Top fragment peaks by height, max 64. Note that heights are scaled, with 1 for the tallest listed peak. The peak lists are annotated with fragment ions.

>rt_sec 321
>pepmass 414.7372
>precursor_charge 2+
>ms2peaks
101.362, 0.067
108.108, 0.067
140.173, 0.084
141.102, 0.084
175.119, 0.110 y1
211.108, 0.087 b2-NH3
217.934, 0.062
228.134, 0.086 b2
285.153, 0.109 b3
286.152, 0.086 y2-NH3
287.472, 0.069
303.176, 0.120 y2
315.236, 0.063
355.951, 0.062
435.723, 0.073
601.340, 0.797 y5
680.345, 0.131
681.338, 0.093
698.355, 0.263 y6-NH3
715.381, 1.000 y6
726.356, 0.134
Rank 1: INGQIQR [0.99]
Modifications: none
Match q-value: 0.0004
Source protein: Ribosome-binding factor A (rbfA, A0A2A5T9X4)
Location: 9-15
Protein's organism: Eubacterium maltosivorans
Precursor neutral mass: 827.460 Da

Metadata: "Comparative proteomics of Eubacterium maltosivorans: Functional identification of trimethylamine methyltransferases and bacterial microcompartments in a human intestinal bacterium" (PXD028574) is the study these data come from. organism=Eubacterium maltosivorans. Recorded for this sample: material: cells; medium: basal medium with 2.5 g/L peptone and 2.5 g/L yeast extract; treatment: betaine; dose: 20 mM; time: late exponential phase. Digested with trypsin. Instrument and fragmentation method: Orbitrap Exploris 480, HCD.